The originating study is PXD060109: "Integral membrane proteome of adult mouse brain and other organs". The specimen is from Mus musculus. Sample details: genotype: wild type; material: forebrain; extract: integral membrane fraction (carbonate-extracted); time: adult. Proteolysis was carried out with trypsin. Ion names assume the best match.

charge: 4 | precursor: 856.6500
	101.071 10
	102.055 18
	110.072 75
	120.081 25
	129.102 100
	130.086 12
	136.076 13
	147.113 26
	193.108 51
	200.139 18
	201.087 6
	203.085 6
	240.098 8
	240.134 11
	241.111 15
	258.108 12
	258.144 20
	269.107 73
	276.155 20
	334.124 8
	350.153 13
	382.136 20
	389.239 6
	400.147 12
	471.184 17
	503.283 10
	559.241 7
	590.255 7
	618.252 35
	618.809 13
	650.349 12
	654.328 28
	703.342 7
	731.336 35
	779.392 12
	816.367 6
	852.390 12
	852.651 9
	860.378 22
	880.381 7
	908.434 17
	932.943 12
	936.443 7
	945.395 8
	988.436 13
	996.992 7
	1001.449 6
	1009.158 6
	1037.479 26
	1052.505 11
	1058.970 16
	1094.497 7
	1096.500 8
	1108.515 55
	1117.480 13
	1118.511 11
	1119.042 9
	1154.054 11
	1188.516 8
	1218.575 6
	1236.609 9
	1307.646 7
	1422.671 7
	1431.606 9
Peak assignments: 129.102 -> y1-H2O | 110.072 -> H immonium | 269.107 -> b2 | 1108.515 -> y9 | 731.336 -> b6 | 618.252 -> b5 | 654.328 -> y11^2+ | 1037.479 -> y8 | 147.113 -> y1 | 120.081 -> F immonium | 860.378 -> b7 | 276.155 -> y2 | 382.136 -> b3-H2O | 258.144 -> y2-H2O | 200.139 -> KA internal | 102.055 -> E immonium | 471.184 -> b4 | 908.434 -> y7 | 1058.970 -> b18^2+ | 241.111 -> a2 | 988.436 -> b8 | 350.153 -> MAF internal | 618.809 -> y10^2+ | 1117.480 -> b9 | 932.943 -> y16^2+ | 130.086 -> y1-NH3 | 650.349 -> y5 | 400.147 -> b3 | 258.108 -> EQ internal | 852.390 -> precursor-NH3^4+ | 779.392 -> y6 | 1154.054 -> y20^2+ | 503.283 -> y4 | 101.071 -> Q immonium | 1236.609 -> y10 | 1431.606 -> b12 | 240.098 -> EQ-H2O internal | 1188.516 -> b10 | 334.124 -> MMA internal | 1422.671 -> y12 | 996.992 -> y17^2+ | 1307.646 -> y11 | 559.241 -> b9^2+ | 590.255 -> a5 | 1094.497 -> b19^2+ | 703.342 -> a6 | 203.085 -> MA internal | 201.087 -> EA internal | 389.239 -> y3 | 1218.575 -> y21^2+ | 1001.449 -> b17^2+
Suggested sequence: HMMAFIEQEANEKAEEIDAKAEEEFNIEK
P(correct): 99%
Competing matches: none
Calculated mass: 3422.5646 Da
Mass error: +1.8 ppm
Share of listed intensity explained: 86%
Backbone bonds with an ion: 23 of 28
Precursor neutral mass: 3422.571 Da
Order taken from the database: H1-M2, N11-E12, A14-I17